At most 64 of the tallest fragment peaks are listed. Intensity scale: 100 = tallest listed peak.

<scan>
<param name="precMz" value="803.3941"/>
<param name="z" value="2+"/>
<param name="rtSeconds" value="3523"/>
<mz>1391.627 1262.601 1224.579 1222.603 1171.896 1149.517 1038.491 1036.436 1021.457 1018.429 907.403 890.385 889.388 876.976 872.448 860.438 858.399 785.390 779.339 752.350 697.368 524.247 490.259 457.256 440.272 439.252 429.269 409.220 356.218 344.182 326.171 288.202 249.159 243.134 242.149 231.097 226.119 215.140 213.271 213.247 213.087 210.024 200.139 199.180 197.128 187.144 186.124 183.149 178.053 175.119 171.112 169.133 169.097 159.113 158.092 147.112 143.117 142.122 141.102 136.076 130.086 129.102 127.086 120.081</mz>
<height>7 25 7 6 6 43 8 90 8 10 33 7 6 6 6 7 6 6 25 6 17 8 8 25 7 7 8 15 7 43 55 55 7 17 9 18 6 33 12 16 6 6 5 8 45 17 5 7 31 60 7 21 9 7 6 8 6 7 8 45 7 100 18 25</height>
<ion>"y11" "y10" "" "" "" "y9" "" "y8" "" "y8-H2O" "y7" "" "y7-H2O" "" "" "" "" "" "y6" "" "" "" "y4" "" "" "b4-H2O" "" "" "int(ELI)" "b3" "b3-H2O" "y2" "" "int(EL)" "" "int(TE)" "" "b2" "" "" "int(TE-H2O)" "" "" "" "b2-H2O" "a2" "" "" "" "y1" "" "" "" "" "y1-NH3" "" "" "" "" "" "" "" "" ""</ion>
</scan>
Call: LTELIEQC[Carbamidomethyl]ESDLR
Reliability: high
Modified residues: carbamidomethylation on C8; Molecular formula: C66H112N18O26S; Calculated monoisotopic mass: 1604.7716 Da; Backbone bonds with an ion: 9 of 12; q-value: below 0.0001; From protein: Calcium uniporter protein (DPMN_035706, A0A9D4RN81); Residues: 303-315; Order taken from the database: L1-T2, C8-E9, S10-D11

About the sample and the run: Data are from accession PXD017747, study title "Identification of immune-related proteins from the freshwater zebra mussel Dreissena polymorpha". The biological material was derived from Dreissena polymorpha. Proteins were digested with trypsin. Instrument = Q Exactive HF.